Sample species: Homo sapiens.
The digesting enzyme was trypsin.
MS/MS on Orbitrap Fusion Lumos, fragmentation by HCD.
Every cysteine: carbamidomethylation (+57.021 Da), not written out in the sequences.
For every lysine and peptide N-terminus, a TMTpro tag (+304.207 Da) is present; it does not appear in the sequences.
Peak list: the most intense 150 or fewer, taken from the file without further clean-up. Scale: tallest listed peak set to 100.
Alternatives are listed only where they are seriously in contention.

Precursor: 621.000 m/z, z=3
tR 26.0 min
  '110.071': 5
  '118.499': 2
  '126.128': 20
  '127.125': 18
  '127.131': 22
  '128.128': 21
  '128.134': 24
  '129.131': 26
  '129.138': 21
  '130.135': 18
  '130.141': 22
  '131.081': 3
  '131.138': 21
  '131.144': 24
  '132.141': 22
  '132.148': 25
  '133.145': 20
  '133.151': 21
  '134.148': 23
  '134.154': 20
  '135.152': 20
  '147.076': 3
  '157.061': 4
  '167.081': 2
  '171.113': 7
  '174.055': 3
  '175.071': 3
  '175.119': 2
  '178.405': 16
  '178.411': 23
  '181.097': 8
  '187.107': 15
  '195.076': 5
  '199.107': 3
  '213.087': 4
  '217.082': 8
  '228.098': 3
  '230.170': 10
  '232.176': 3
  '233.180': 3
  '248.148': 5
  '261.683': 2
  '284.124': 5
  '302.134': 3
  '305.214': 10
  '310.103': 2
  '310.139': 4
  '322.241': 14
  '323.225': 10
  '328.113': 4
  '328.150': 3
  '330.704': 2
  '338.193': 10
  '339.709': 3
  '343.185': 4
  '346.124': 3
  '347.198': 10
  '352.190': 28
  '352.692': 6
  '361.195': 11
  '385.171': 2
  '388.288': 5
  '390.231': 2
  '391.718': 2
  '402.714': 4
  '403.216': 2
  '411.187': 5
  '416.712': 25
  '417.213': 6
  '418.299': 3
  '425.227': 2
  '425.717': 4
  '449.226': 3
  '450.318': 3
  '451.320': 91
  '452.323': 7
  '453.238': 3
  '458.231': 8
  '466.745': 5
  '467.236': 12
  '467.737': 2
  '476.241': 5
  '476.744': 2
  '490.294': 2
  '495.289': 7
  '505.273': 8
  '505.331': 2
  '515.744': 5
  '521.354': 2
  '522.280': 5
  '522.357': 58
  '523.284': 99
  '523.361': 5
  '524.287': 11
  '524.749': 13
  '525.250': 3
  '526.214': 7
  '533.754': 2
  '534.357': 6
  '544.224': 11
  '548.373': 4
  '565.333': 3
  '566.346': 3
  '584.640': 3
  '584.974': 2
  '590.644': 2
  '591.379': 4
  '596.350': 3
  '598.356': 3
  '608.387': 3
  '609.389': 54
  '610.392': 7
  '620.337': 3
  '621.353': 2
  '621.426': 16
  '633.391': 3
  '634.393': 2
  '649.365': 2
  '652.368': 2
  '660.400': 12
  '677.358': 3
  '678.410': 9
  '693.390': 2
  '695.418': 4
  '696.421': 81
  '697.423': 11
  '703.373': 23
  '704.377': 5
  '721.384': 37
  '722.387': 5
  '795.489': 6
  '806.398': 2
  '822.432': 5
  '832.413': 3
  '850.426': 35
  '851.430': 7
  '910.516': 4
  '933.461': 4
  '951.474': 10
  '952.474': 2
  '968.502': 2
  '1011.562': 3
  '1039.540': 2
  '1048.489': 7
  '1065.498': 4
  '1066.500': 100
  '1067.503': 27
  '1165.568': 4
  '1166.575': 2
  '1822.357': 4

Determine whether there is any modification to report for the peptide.
Yes, the peptide is modified: dioxidation on W1.

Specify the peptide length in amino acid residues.
It contains 11 residues.

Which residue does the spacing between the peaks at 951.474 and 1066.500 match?
For a gap of 115.026, the match is aspartate (D), with residue mass 115.027.

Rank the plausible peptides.
W[+31.9898]PTETDVSSAK
Assignment confidence: 0.90

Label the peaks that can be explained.
126.128 reporter
127.125 reporter
127.131 reporter
128.128 reporter
128.134 reporter
129.131 reporter
129.138 reporter
130.135 reporter
130.141 reporter
131.138 reporter
131.144 reporter
132.141 reporter
132.148 reporter
133.145 reporter
133.151 reporter
134.148 reporter
134.154 reporter
135.152 reporter
147.076 int. SS-CO
157.061 int. SS-H2O
171.113 int. PT-CO
175.071 int. SS
181.097 int. PT-H2O
187.107 int. VS
199.107 int. PT
217.082 int. TD
261.683 y2^2+
284.124 int. DVS-H2O
302.134 int. DVS
305.214 cleaved tag
310.139 int. PTE-H2O
328.113 int. ETD-H2O
328.150 int. PTE
339.709 y4-H2O^2+
346.124 int. ETD
451.320 y1
452.323 y1 13C
495.289 a1
505.331 y2-NH3
522.357 y2
523.284 b1
523.361 y2 13C
524.287 b1 13C
544.224 int. PTETD
591.379 y3-H2O
609.389 y3
610.392 y3 13C
678.410 y4-H2O
693.390 a3
696.421 y4
697.423 y4 13C
703.373 b3-H2O
704.377 b3-H2O 13C
721.384 b3
722.387 b3 13C
795.489 y5
822.432 a4
832.413 b4-H2O
850.426 b4
851.430 b4 13C
910.516 y6
933.461 b5-H2O
951.474 b5
952.474 b5 13C
1011.562 y7
1048.489 b6-H2O
1066.500 b6
1067.503 b6 13C
1165.568 b7
1166.575 b7 13C

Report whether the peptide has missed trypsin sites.
None present.

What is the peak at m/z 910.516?
At m/z 910.516 the ion is y6, which denotes the last 6 residues (DVSSAK), charge 1+.

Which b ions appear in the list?
b1, b3, b4, b5, b6 and b7.